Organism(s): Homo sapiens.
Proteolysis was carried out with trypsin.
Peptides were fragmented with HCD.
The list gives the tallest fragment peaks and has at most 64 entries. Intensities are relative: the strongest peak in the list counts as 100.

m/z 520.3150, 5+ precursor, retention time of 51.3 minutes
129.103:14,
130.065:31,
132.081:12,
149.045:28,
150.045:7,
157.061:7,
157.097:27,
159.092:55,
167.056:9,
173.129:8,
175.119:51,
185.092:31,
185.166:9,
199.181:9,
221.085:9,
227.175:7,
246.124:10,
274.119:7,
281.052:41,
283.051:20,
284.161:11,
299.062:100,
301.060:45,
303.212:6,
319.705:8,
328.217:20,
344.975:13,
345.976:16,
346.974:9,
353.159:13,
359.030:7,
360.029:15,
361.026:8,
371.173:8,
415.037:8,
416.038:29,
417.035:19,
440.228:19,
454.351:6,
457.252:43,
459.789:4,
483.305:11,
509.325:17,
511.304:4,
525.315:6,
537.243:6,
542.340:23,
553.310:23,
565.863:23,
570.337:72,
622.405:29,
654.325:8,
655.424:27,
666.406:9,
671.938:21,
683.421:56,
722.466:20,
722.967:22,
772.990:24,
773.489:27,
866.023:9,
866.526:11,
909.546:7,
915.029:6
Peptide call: NSVRLIPSWTTVILVKSMLRKR
Probability correct: 99%
Mods: none; Molecular formula: C117H205N35O29S; Calculated mass: 2596.5363 Da; Intensity explained: 49%; Species: Homo sapiens; Observed mass: 2596.539 Da
Annotated peaks: W immonium at 159.09, y1 at 175.12, y2 at 303.21, int PSW-H2O at 353.16, int PSW at 371.17, b4-NH3 at 440.23, b4 at 457.25, y7++ at 459.79, y8++ at 509.33, a5 at 542.34, b5-NH3 at 553.31, y9++ at 565.86, b5 at 570.34, y10++ at 622.41, a6 at 655.42, b6-NH3 at 666.41, y11++ at 671.94, b6 at 683.42, y12++ at 722.47, y12++ 13C at 722.97, y13++ at 772.99, y13++ 13C at 773.49, y14++ at 866.02, p+++ at 866.53, y15++ at 909.55